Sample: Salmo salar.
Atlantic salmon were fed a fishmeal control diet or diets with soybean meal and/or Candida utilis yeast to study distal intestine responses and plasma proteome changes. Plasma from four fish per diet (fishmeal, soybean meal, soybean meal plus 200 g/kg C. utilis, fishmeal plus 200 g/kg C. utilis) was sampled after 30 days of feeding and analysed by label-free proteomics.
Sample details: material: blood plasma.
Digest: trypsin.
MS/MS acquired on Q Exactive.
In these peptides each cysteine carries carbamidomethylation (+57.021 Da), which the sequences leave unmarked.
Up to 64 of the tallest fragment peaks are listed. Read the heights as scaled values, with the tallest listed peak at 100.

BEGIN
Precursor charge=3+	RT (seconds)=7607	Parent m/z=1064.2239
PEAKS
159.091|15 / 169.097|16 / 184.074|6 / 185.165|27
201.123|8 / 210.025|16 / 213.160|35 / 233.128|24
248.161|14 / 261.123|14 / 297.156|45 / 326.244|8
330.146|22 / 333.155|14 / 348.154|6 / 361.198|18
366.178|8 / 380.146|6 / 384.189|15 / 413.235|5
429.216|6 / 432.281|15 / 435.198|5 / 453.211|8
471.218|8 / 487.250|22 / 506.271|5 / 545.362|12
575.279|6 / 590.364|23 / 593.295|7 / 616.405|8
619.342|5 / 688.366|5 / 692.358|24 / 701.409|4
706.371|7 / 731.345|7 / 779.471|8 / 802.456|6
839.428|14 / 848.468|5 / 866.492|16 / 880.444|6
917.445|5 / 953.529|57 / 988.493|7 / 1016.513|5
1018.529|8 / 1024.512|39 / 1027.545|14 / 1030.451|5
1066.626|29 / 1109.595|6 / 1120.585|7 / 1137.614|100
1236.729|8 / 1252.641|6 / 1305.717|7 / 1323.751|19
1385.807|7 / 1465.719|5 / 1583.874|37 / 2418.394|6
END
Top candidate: KASEYIFNALPAQSSPYSVAISSYALALTK, probability 0.99
From protein: Complement C3 (LOC106569365, A0A1S3LZ12)
Protein positions: 1153-1182
Protein's organism: Salmo salar
Stretches of unproven order: K1-I6, N8-A9, P11-S15, P16-Y17, V19-A20, A27-L28, T29-K30
Peaks accounted for: int PA at 169.097, int IS at 201.123, int PY-CO at 233.128, y2+ at 248.161, int PY at 261.123, int PAQ at 297.156, int SPY-H2O at 330.146, int FNA at 333.155, int SPY at 348.154, int SEY at 380.146, int PAQS at 384.189, y4+ at 432.281, int PAQSS at 471.218, y5+ at 545.362, y6+ at 616.405, b6+ at 692.358, y7+ at 779.471, b7+ at 839.428, y8+ at 866.492, y9+ at 953.529, b19-H2O++ at 1018.529, b9+ at 1024.512, y20++ at 1027.545, y10+ at 1066.626, a10+ at 1109.595, b10-NH3+ at 1120.585, b10+ at 1137.614, y12+ at 1236.729, y13-H2O+ at 1305.717, y13+ at 1323.751, y15+ at 1583.874